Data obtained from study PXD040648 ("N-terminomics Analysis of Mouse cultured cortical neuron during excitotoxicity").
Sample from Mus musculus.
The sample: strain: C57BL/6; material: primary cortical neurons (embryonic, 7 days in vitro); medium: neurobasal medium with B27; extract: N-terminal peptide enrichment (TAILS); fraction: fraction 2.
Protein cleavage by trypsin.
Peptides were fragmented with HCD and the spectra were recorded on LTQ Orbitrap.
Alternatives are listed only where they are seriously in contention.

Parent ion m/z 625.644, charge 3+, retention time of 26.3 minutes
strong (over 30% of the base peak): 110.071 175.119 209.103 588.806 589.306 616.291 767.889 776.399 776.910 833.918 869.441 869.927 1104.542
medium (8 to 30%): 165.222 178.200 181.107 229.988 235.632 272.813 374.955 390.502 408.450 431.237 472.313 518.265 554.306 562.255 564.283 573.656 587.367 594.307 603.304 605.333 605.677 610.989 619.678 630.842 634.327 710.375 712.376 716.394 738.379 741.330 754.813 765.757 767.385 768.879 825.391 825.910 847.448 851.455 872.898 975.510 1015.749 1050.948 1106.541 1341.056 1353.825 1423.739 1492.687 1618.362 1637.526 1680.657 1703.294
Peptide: HADQYK(+28.03)EQMEK(+28.03)ANAR
Chance of being right: 0.90
Chemical formula: C79H127N25O26S
Bond coverage: 12 of 14
Source protein: Myosin-10 (Myh10, Q61879)
Species: Mus musculus
Neutral mass: 1873.910 Da
Residues whose order the peaks leave open: A12-A14
Annotated peaks:
* 110.071 = immonium H
* 175.119 = y1
* 181.107 = a2
* 209.103 = b2
* 431.237 = y4
* 587.367 = y5
* 630.842 = y10++
* 712.376 = y11++
* 716.394 = y6
* 767.385 = y12-H2O++
* 767.889 = y12-NH3++
* 776.399 = y12++
* 825.391 = y13-NH3++
* 833.918 = y13++
* 847.448 = y7
* 869.441 = y14++
* 975.510 = y8
* 1104.542 = y9
* 1423.739 = y11